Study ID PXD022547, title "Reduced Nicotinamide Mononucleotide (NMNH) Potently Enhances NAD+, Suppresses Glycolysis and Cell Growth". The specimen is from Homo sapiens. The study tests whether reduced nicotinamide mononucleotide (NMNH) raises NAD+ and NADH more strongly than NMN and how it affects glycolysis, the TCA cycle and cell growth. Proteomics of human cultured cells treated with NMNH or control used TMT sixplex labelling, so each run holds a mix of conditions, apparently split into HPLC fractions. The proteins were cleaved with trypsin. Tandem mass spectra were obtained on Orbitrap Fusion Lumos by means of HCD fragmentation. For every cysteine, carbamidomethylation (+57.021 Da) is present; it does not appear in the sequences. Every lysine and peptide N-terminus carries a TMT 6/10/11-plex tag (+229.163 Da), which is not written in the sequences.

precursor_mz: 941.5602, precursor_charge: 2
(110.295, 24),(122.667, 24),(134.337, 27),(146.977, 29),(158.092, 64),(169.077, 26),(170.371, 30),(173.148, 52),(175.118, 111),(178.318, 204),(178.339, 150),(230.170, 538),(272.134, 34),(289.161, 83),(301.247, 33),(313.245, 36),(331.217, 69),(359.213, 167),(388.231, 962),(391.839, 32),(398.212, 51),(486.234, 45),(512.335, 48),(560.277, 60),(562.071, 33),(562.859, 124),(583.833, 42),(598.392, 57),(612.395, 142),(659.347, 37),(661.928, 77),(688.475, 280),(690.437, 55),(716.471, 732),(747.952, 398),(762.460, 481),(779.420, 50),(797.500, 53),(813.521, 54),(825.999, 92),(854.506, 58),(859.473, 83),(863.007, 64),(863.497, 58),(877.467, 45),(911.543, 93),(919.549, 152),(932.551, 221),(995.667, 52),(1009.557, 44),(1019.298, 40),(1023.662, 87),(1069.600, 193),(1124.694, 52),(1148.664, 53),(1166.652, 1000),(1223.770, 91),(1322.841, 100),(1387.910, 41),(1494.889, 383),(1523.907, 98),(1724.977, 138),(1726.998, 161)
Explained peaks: y1 175.118 | y3 289.161 | y4 388.231 | y6 560.277 | y7 659.347 | y9 859.473 | y11 1069.600 | y12 1166.652 | y12^2 583.833 | y13 1523.907 | y13^2 762.460 | b1 359.213 | b2 716.471 | b3 813.521 | b5 1023.662 | b6 1124.694 | b7 1223.770 | b7^2 612.395 | b8 1322.841 | b8^2 661.928 | b9^2 690.437 | b10 1494.889 | b10^2 747.952 | b12^2 825.999 | b13^2 854.506 | y1-NH3 158.092 | y3-NH3 272.134 | y5-NH3 486.234 | a1 331.217 | a2 688.475 | a5 995.667 | precursor-H2O^2 932.551 | tag ion 230.170
Candidate: EKPPITVVGDVGGR (very strong, 99%)
Calculated monoisotopic mass: 1881.1089 Da
Explained intensity: 78%
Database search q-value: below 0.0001
Precursor neutral mass: 1881.106 Da
Stretches of unproven order: P4-I5